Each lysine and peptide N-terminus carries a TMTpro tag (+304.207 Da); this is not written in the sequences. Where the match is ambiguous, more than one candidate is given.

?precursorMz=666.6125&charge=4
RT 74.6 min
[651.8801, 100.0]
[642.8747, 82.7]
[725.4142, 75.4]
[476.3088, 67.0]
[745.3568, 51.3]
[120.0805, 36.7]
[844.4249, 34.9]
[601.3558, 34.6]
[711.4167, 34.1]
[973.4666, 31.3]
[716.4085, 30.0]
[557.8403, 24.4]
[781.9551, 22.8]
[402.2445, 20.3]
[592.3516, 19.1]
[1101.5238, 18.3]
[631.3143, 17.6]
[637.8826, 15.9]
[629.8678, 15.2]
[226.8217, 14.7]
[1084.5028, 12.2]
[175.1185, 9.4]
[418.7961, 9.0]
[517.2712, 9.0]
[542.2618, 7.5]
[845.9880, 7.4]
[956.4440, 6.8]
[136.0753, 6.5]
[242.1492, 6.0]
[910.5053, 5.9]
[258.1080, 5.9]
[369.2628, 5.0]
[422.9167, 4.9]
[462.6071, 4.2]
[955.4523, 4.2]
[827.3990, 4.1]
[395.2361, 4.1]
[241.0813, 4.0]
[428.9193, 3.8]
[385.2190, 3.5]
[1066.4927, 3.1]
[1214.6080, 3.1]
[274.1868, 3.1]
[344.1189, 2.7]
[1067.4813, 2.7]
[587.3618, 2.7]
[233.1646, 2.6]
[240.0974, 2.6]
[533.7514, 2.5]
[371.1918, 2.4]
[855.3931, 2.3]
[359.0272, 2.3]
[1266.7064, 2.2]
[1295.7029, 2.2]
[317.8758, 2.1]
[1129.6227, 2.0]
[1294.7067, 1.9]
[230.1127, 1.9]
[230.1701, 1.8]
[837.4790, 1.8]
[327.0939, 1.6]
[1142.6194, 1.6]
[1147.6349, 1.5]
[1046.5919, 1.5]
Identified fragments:
b6++	651.8801
b6-H2O++	642.8747
b7++	725.4142
b3++	476.3088
y6	745.3568
F immonium	120.0805
y7	844.4249
b5++	601.3558
y8	973.4666
b7-H2O++	716.4085
b4++	557.8403
b8++	781.9551
y3	402.2445
b5-H2O++	592.3516
y9	1101.5238
y5	631.3143
y9-NH3	1084.5028
y1	175.1185
b2++	418.7961
y4	517.2712
y9-H2O++	542.2618
b9++	845.9880
y8-NH3	956.4440
Y immonium	136.0753
int. LQ	242.1492
b10++	910.5053
int. QE	258.1080
b1++	369.2628
y8-H2O	955.4523
y7-NH3	827.3990
y3-NH3	385.2190
y10	1214.6080
y2	274.1868
int. NND	344.1189
int. QE-H2O	240.0974
int. LQE	371.1918
int. QE-CO	230.1127
b9-NH3++	837.4790
Leading candidate: KVDYSTFLQEVNNDQVR (prob. 0.99)
Molecular formula: C105[13C]14H189N27[15N]4O37
Monoisotopic mass: 2662.4212 Da
Error: -0.1 ppm
Intensity explained: 85%
Bonds covered: 16 of 16
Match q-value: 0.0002

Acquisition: The peptides come from proteins digested with trypsin. Data acquired on Orbitrap Fusion Lumos.